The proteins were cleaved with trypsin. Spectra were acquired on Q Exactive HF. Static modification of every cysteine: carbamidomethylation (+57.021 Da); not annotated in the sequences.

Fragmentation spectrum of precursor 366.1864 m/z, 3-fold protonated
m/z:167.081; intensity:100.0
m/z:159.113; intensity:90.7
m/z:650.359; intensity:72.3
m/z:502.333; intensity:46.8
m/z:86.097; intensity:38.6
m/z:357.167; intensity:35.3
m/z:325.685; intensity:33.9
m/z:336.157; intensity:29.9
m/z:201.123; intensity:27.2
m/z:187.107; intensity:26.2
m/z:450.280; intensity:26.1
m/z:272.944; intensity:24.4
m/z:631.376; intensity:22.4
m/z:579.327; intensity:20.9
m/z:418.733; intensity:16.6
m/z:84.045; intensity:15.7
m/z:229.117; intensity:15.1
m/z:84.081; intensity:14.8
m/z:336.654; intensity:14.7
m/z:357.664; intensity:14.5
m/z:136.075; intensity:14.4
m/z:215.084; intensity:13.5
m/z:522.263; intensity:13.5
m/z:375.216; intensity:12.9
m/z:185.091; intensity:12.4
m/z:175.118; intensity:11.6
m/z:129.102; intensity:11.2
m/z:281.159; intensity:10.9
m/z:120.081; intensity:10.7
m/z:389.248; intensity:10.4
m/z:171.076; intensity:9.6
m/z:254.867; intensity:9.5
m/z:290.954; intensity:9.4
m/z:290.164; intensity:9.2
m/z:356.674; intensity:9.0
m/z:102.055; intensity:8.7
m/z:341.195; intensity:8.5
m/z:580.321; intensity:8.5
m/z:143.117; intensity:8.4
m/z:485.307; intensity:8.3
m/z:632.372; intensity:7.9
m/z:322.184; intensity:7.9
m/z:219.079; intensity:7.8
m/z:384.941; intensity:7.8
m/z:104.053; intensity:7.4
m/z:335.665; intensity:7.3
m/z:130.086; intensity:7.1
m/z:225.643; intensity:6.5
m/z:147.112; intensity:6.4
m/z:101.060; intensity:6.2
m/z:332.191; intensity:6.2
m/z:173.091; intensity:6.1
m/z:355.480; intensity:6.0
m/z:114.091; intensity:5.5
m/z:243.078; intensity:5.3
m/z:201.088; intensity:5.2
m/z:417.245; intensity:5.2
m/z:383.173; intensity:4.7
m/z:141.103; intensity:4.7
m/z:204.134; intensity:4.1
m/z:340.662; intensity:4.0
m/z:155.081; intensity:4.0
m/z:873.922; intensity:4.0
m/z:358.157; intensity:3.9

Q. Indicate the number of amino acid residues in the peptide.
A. The peptide has 9 residues.

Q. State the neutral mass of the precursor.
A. First m/z − 1.00728, then × 3: 1095.537 Da.

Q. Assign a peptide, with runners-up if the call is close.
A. EMSVAEFRK
Estimated probability: 0.99
Alternative assignments: none found

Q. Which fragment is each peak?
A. 84.05: imm(E-H2O) | 84.08: imm(K-NH3) | 102.06: a1 | 104.05: imm(M) | 120.08: imm(F) | 129.10: y1-H2O | 130.09: y1-NH3 | 147.11: y1 | 225.64: y3^2+ | 243.08: b2-H2O | 281.16: y4-H2O^2+ | 290.16: y4^2+ | 325.69: y5^2+ | 375.22: y6^2+ | 418.73: y7^2+ | 450.28: y3 | 579.33: y4 | 650.36: y5

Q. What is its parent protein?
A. Isoleucine--tRNA ligase (ileS, A0ABM5LW45), residues 115 to 123.

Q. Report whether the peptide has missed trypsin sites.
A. The sequence shows 1: after R8.